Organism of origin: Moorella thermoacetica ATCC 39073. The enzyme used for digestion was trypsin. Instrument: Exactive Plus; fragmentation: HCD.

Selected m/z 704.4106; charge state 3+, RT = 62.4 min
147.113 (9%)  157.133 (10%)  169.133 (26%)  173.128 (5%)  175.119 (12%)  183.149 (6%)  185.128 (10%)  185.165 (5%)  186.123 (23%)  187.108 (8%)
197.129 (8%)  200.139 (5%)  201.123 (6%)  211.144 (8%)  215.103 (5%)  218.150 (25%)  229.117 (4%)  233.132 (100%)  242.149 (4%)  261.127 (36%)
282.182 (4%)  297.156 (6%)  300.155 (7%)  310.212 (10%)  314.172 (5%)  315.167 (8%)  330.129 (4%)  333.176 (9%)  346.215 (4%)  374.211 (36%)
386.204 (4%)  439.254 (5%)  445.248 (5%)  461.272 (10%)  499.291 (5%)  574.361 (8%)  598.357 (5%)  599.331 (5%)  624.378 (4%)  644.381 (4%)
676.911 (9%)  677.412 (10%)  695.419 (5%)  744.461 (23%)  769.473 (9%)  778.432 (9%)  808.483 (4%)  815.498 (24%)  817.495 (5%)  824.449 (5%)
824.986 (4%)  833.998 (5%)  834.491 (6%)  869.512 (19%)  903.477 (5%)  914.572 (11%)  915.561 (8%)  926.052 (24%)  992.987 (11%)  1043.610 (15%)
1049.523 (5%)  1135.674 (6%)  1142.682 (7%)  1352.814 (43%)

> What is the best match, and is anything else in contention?
M(+15.99)IIAEGKPLVEVAGLIKDAK [99%]

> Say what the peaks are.
y1	147.113
int(IA-CO)	157.133
int(PL-CO)	183.149
int(IA)	185.128
int(GK)	186.123
b2-CH4SO	197.129
y2-H2O	200.139
y2-NH3	201.123
int(PL)	211.144
y2	218.150
int(VE)	229.117
a2	233.132
int(AGL)	242.149
b2	261.127
int(EVA)	300.155
b3-CH4SO	310.212
int(IAE)	314.172
y3-H2O	315.167
y3	333.176
a3	346.215
b3	374.211
int(AEGK)	386.204
int(PLVE)	439.254
b4	445.248
y4	461.272
y5	574.361
b11++	599.331
y13++	676.911
y13++ 13C	677.412
y7	744.461
y15++	769.473
y8	815.498
y16-H2O++	824.986
y16++	833.998
y17++	869.512
y9	914.572
y18++	926.052
y10	1043.610
y11	1142.682
y13	1352.814